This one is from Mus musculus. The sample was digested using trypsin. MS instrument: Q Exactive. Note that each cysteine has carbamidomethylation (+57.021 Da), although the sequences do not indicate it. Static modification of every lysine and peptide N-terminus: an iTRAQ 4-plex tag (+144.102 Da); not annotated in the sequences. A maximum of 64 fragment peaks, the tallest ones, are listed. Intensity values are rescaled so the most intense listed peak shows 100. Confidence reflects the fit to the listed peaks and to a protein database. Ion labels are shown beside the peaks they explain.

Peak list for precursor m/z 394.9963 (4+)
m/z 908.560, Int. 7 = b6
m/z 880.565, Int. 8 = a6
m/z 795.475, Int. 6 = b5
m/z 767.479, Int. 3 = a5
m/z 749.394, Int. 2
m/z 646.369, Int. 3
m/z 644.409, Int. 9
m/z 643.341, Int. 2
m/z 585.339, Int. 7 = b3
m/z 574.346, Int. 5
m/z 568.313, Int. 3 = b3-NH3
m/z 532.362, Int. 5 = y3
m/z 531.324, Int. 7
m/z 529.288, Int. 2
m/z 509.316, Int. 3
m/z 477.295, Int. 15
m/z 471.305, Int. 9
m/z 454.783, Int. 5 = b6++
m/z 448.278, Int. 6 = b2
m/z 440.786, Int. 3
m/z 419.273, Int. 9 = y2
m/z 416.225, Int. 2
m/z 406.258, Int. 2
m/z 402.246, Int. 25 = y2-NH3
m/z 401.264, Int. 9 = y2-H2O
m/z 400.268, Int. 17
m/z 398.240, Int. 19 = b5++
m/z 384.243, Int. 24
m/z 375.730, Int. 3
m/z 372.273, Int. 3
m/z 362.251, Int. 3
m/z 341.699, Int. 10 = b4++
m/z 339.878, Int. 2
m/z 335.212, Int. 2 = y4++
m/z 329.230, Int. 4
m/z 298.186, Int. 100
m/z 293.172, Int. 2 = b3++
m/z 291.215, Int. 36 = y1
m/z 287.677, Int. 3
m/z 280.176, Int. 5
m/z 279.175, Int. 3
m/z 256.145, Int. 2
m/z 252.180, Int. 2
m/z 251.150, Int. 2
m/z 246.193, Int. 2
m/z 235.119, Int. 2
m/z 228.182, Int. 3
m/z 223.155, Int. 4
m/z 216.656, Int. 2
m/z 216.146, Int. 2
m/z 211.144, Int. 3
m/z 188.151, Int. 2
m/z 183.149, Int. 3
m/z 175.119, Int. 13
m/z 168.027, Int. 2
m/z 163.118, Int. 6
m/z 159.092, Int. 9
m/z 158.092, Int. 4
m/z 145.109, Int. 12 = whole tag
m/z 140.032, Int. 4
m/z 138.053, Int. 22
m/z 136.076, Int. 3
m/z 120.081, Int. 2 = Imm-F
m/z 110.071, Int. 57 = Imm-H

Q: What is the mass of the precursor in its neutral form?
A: It comes to 1575.956 Da, via (m/z − 1.00728) × 4.

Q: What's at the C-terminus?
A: Lysine (K).

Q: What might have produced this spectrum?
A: FRHPLLHIQK
Confidence: confident

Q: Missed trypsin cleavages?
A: Missed after R2; count 1.